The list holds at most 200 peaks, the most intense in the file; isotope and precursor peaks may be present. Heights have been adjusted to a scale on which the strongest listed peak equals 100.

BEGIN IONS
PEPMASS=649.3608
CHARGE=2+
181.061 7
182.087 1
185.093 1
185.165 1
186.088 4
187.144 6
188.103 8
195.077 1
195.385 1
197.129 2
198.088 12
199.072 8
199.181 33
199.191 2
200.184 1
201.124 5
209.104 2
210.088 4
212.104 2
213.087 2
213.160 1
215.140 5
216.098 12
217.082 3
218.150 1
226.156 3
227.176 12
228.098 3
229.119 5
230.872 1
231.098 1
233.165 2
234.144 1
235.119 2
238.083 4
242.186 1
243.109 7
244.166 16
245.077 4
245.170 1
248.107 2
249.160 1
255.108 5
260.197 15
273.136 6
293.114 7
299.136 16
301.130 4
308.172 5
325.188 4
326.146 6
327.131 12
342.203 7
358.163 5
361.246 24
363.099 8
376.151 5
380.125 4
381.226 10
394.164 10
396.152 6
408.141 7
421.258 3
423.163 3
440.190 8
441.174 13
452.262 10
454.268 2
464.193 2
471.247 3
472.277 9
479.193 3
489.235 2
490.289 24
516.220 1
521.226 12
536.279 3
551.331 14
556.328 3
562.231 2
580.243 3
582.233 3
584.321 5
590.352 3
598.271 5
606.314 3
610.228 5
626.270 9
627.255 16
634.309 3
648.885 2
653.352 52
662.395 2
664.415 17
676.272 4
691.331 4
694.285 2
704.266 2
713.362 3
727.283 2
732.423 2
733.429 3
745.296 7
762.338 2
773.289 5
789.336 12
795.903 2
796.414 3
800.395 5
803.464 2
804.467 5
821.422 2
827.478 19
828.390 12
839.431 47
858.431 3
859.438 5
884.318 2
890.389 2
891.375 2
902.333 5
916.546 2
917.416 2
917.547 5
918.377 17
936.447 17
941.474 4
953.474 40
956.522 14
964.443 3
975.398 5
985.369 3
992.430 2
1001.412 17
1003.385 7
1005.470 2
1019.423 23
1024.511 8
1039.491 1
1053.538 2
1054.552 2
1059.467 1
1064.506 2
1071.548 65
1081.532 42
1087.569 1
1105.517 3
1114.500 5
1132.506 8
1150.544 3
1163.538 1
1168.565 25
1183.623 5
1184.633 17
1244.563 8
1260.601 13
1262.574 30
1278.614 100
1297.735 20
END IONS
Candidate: ILDEYLVAHPK
Est. probability: 0.99
Mods: none
Formula: C61H96N14O17
Error: -0.6 ppm
Share of listed intensity explained: 22%
Backbone bonds with an ion: 9 of 10
Taxon: Saccharomyces cerevisiae
Neutral mass: 1296.707 Da
Order taken from the database: P10-K11
Peak assignments:
199.18 → a2
200.18 → a2 13C
226.16 → y2-H2O
227.18 → b2
244.17 → y2
245.17 → y2 13C
308.17 → internal VAH
342.20 → b3
358.16 → internal LDE
381.23 → y3
408.14 → internal DEY
421.26 → internal LVAH
452.26 → y4
471.25 → b4
521.23 → internal LDEY
536.28 → y9++
551.33 → y5
606.31 → a5
634.31 → b5
664.42 → y6
827.48 → y7
956.52 → y8
1053.54 → y9-H2O
1071.55 → y9
1184.63 → y10

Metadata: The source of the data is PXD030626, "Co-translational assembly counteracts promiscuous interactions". Source species: Saccharomyces cerevisiae. Sample details: material: affinity pull-down eluate. Cleaved with trypsin. Source instrument: Orbitrap Fusion Lumos. Processing: isotope clusters collapsed and converted to charge 1; other peaks left as measured.